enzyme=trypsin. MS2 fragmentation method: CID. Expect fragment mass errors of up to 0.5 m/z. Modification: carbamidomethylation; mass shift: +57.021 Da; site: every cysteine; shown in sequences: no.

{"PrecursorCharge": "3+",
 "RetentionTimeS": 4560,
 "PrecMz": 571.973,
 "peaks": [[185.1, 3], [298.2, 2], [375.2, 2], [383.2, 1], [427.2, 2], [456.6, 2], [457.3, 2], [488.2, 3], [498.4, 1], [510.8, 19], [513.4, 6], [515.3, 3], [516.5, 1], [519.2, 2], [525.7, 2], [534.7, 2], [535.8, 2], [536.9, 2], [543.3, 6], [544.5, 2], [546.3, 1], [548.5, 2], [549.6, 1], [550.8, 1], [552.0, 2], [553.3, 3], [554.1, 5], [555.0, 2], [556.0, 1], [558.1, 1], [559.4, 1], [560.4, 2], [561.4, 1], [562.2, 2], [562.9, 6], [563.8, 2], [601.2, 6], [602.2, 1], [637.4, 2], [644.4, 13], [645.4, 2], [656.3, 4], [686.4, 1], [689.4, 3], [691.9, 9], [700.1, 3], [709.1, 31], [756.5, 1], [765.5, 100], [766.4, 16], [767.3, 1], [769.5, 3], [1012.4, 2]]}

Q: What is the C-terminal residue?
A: Lysine (K)

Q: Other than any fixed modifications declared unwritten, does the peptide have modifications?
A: No, there is none to report.

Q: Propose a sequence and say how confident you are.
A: ALLEMMIFHLPSPSK
Confidence in the match: confident, 99%

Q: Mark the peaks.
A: [(765.5, "y13^2 or y7"), (709.1, "y12^2"), (510.8, "y13^3"), (644.4, "y11^2"), (691.9, "b12^2"), (513.4, "y9^2"), (689.4, "b6"), (185.1, "b2"), (515.3, "y5")]

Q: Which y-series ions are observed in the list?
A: y5, y9, y11, y12 and y13.

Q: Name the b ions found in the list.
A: b2, b6 and b12.

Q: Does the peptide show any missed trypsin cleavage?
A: No, none.

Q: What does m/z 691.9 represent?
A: Ion: b12^2. m/z: 691.9. Corresponds to the first 12 residues (ALLEMMIFHLPS), charge 2+.